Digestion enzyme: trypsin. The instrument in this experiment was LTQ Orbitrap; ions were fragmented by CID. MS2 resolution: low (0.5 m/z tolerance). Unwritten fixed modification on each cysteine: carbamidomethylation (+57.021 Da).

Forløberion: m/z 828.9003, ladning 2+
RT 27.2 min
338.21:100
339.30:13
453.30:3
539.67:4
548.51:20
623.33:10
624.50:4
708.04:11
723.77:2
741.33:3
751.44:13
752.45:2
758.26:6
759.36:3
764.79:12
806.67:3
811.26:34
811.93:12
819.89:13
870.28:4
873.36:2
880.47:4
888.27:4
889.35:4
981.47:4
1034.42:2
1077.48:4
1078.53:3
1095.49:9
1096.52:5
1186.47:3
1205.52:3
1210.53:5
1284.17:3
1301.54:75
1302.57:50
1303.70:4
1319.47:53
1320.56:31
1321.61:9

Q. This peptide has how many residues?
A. Peptide length = 14 residues.

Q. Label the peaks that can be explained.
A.
y2 +YR	338.21
y3 +D	453.30
y5 +GL	623.33
y6 +K	751.44
y7 +E	880.47
y8 +T	981.47
y9 +N	1095.49
y9++	548.51
y10 +D	1210.53
y12++ +GF	708.04
y13++ +I	764.79
b9	1034.42
b12 +GLD	1319.47
y9-H2O	1077.48
b8-H2O	888.27
b8-NH3	889.35
b11-H2O	1186.47
b12-H2O	1301.54
prec-H2O++	819.89
y5 13C	624.50
y6 13C	752.45
y9 13C	1096.52
b12-H2O 13C	1302.57
b12 13C	1320.56

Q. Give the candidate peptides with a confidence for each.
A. EIGFDNTEKGLDYR
Assignment confidence: 99%
Other possibilities: none found

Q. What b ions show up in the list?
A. b9 and b12.

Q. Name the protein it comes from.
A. S-adenosylmethionine synthase (Tb06.30P15.620, Q586F9), residues 77 to 90 (not unique: other genes encoding it, 2).